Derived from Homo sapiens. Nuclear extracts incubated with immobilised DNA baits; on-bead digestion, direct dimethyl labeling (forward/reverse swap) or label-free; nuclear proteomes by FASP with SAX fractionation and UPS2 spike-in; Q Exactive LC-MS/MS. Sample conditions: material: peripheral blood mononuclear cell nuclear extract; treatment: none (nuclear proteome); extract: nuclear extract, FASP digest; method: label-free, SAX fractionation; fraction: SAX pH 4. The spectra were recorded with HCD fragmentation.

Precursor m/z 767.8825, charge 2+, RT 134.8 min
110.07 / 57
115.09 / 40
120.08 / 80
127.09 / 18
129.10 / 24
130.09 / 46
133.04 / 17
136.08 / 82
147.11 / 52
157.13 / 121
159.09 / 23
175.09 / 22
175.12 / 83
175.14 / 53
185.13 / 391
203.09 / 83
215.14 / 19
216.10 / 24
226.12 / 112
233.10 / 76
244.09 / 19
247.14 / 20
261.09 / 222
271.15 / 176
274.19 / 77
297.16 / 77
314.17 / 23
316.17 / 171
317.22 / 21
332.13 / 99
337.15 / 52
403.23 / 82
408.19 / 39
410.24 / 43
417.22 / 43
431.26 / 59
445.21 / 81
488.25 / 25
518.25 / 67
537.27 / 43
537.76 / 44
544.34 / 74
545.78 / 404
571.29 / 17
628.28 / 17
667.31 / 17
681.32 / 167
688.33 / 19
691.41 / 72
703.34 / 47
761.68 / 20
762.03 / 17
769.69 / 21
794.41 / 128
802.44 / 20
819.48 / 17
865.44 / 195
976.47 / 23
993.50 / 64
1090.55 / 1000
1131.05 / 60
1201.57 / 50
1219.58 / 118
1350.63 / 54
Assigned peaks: 175.12 y1+ | 274.19 y2+ | 403.23 y3+ | 518.25 y4+ | 681.32 y5+ | 794.41 y6+ | 865.44 y7+ | 993.50 y8+ | 1090.55 y9+ | 545.78 y9++ | 1219.58 y10+ | 1350.63 y11+ | 185.13 b2+ | 316.17 b3+ | 445.21 b4+ | 976.47 y8-NH3+ | 488.25 y8-H2O++ | 537.27 y9-NH3++ | 1201.57 y10-H2O+ | 667.31 y11-NH3++ | 157.13 a2+ | 417.22 a4+ | 175.09 int. AM-CO | 203.09 int. AM | 226.12 int. PQ | 233.10 int. ME-CO | 261.09 int. ME | 332.13 int. AME | 410.24 int. PQAL | 688.33 int. PQALYD | 136.08 imm. Y
Matches:
1. IAMEPQALYDEVR: 99%
Molecular formula: C67H107N17O22S
Intensity explained: 75%
Protein: Structural maintenance of chromosomes flexible hinge domain-containing protein 1 (SMCHD1, A6NHR9)
Precursor neutral mass: 1533.750 Da
Order not fixed by the main ion series: I1-A2